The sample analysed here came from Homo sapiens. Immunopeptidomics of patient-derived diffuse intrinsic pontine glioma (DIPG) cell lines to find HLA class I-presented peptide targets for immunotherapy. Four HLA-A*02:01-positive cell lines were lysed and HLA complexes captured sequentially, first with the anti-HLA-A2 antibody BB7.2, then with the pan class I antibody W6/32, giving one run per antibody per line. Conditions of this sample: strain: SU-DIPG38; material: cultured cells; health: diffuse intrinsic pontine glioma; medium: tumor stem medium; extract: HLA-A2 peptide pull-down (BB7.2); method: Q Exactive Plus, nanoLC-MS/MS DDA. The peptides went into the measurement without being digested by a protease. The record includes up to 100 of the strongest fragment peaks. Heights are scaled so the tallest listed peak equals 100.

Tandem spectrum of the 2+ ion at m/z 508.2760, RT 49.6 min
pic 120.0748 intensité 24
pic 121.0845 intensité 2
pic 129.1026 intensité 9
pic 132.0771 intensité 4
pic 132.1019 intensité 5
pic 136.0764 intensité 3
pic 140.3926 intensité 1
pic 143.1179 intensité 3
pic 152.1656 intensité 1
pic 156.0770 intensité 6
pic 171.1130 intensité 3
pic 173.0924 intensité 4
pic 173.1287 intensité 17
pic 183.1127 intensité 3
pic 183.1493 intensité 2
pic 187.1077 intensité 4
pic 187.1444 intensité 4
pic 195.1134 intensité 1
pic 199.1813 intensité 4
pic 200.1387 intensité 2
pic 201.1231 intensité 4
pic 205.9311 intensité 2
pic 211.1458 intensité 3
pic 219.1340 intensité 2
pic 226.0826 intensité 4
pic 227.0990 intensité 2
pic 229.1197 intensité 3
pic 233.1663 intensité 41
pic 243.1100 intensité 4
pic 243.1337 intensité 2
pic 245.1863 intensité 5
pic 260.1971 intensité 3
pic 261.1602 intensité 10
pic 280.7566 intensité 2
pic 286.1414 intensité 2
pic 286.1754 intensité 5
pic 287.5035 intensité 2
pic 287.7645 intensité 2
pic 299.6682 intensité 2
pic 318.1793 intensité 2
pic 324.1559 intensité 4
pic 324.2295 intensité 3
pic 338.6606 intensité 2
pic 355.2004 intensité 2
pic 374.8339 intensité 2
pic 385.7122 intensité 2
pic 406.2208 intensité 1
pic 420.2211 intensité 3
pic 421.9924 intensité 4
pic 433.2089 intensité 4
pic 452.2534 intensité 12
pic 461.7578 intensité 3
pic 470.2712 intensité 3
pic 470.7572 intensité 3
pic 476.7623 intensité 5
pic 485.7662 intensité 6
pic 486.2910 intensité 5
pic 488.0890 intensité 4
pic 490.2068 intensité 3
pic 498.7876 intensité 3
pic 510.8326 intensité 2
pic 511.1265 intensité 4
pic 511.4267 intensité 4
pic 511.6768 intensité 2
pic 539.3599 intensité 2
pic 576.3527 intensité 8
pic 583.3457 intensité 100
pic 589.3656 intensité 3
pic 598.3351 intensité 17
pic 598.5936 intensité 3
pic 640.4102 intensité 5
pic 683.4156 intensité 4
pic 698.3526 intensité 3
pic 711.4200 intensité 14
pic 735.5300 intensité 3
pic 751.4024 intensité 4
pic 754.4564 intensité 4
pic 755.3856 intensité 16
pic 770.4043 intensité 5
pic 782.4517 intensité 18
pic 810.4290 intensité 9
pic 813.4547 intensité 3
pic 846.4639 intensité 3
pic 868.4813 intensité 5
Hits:
  FLGDPPEKL, probability 99%
Calculated mass: 1014.5386 Da; Intensity explained: 38%; Cleavages seen: 7 of 8; From protein: Brevican core protein (BCAN, Q96GW7); Measured neutral mass: 1014.537 Da
Ions assigned: y(1) 132.1019 | y(2) 260.1971 | y(4) 486.2910 | y(5) 583.3457 | y(8) 868.4813 | b(2) 261.1602 | b(3) 318.1793 | b(4) 433.2089 | a(2) 233.1663 | LGD internal 286.1414 | PPE internal 324.1559 | PEK internal 355.2004 | PPEK internal 452.2534